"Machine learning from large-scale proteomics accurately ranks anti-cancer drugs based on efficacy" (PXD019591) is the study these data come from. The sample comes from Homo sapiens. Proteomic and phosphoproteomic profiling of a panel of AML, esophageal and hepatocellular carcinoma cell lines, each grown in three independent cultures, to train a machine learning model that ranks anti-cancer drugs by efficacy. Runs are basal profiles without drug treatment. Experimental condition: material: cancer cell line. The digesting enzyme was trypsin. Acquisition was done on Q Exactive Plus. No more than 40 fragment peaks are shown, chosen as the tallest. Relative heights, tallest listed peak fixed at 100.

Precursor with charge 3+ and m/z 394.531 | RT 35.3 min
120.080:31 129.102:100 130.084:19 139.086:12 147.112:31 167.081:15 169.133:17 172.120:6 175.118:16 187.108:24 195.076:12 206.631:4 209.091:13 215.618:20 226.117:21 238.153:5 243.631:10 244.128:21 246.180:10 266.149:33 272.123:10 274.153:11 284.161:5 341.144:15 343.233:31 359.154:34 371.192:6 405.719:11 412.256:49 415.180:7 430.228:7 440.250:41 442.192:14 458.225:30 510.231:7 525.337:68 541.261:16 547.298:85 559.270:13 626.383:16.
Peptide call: DKDVTLS(ph)PVK
Estimated confidence: 99%
Other contenders: none close
Mods: phosphorylation on S7
Calculated monoisotopic mass: 1180.5741 Da
Stretches of unproven order: D1-K2
Fragment annotation: y1-H2O = 129.102, y1-NH3 = 130.084, y1 = 147.112, y3²⁺ = 172.120, y4-H3PO4²⁺ = 206.631, b2-H2O = 226.117, b2 = 244.128, y2 = 246.180, b3-H2O = 341.144, y3 = 343.233, b3 = 359.154, b7-H3PO4²⁺ = 371.192, y4-H3PO4 = 412.256, a4 = 430.228, b4 = 458.225, y4 = 510.231, y5-H3PO4 = 525.337, b5-H2O = 541.261, b5 = 559.270, y6-H3PO4 = 626.383